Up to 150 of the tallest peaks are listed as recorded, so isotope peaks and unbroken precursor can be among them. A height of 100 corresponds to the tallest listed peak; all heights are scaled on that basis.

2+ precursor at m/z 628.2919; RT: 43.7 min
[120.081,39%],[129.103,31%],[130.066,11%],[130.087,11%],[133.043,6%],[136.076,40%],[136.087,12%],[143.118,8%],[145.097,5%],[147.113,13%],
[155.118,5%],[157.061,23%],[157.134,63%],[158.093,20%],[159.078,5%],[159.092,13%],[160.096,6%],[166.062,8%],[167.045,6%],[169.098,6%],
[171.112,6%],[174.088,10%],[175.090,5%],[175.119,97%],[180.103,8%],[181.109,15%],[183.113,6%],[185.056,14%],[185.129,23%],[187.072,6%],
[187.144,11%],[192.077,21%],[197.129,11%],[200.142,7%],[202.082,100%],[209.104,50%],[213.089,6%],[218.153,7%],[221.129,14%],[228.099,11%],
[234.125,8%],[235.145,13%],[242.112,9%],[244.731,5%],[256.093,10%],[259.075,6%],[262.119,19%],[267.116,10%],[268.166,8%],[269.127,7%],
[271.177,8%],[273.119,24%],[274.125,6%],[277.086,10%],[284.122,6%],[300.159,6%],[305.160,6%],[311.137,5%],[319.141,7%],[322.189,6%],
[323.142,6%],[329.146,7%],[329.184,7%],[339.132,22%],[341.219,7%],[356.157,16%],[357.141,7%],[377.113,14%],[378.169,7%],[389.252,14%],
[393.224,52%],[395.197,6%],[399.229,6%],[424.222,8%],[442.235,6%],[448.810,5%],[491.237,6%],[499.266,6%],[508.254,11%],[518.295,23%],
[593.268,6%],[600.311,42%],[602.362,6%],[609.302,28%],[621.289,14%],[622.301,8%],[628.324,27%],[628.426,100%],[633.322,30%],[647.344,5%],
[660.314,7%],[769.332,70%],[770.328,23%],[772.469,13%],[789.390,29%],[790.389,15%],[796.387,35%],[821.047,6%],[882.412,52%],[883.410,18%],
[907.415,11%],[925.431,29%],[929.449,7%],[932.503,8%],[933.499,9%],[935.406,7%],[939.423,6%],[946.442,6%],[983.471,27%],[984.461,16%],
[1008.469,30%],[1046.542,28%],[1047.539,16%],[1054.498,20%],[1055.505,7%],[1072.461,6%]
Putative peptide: SNATLC[Carbamidomethyl]TDAFR
Confidence in the match: 0.99
Modifications: carbamidomethylation on C6; Formula: C51H82N16O19S; Mass error: +2.4 ppm; Cleavages seen: 9 of 10; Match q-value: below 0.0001; Protein: Geranyltranstransferase (ispA, B4EU32); Species: Proteus mirabilis
Fragment matches: y1 175.119 | y2 322.189 | y3 393.224 | y4 508.254 | y5 609.302 | y6 769.332 | y7 882.412 | y8 983.471 | y9 1054.498 | b2 202.082 | b3 273.119 | y1-NH3 158.093 | y2-NH3 305.160 | b2-NH3 185.056 | b3-NH3 256.093 | b4-H2O 356.157 | b4-NH3 357.141 | a2 174.088 | int C[Carbamidomethyl]TD 377.113 | F immonium 120.081 | C(cam) immonium 133.043 | b3 isotope 274.125 | y6 isotope 770.328 | y7 isotope 883.410 | y9 isotope 1055.505
Likely interfering peptide: ALM[Oxidation]EYDETLR [z=2] - b2 185.129 | y3 389.252 | y4 518.295 | y5 633.322 | y6 796.387 | y7 925.431 | y8 1072.461

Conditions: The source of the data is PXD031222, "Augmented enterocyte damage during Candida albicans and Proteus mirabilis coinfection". Organisms in this study: Candida albicans and Proteus mirabilis HI4320. Conditions of this sample: strain: HI4320; medium: KBM cell culture medium; treatment: none (unconditioned medium); time: 5 h. Protein digestion was performed with trypsin. The peptides were measured on Q Exactive HF.